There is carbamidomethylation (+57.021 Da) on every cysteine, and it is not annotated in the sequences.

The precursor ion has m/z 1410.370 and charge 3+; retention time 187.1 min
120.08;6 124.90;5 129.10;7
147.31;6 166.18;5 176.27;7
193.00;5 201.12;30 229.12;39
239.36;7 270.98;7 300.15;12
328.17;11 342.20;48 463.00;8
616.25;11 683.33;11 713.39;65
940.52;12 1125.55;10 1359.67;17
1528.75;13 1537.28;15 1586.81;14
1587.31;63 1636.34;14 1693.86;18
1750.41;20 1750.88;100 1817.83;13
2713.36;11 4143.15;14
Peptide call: DLIADSNPMVVANAVAALSEISESHPNSNLLDLNPQNINK at M+1
Chance of being right: 80%
Lower-ranked matches: DLIADSN(+0.98)PMVVANAVAALSEISESHPNSNLLDLNPQNINK [10%]
Deamidation and a 13C precursor both add about 1 Da.
Protein's organism: Homo sapiens
Precursor neutral mass: 4228.088 Da (M+1 peak)
Annotated peaks (best match): y1-H2O (129.10); a2 (201.12); b2 (229.12); int(IAD) (300.15); int(PMV) (328.17); b3 (342.20); y6 (713.39); y8 (940.52); y25(2+) (1359.67); y29-NH3(2+) (1528.75); y29(2+) (1537.28); y30(2+) (1586.81); b31(2+) (1587.31); y31(2+) (1636.34); y15 (1693.86); y33(2+) (1750.41)

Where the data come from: Source species: Homo sapiens. Sample conditions: run type: fraction series; strain: HEK293; material: cells; dose: 1 mg peptide; fraction: 01. The digest was prepared with trypsin. Frag. method: HCD.